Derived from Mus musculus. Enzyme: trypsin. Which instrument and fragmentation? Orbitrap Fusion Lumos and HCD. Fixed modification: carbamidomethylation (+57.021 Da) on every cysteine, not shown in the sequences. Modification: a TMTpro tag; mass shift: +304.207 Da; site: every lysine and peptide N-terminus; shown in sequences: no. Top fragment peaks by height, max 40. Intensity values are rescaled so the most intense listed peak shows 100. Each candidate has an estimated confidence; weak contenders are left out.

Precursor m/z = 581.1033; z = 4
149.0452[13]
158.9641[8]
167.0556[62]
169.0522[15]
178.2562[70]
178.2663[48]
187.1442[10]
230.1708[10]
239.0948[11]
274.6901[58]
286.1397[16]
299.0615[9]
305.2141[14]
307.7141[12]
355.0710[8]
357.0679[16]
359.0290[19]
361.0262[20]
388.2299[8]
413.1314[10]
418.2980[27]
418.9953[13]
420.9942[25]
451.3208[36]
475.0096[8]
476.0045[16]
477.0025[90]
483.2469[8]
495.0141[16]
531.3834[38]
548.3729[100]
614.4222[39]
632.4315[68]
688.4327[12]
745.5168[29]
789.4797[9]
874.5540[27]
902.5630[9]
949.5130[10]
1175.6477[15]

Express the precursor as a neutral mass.
2320.384 Da, the result of (m/z minus 1.00728) times 4.

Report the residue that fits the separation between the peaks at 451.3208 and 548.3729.
Subtraction gives 97.0521, which matches the residue mass of proline (P) (97.0528).

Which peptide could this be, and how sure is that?
IITLEEGDLILTGTPK
P(correct): 99%

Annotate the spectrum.
y1 +K at 451.3208 | y2 +P at 548.3729 | y2++ at 274.6901 | b1 +I at 418.2980 | b2 +I at 531.3834 | b3 +T at 632.4315 | b4 +L at 745.5168 | b5 +E at 874.5540 | b8 +EGD at 1175.6477 | y4-H2O at 688.4327 | y5-H2O at 789.4797 | y6-H2O at 902.5630 | b3-H2O at 614.4222 | int. GDL at 286.1397 | cleaved tag at 305.2141

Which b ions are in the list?
b1, b2, b3, b4, b5 and b8.

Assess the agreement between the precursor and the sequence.
The deviation from the calculated m/z of 581.1010 is +3.9 ppm.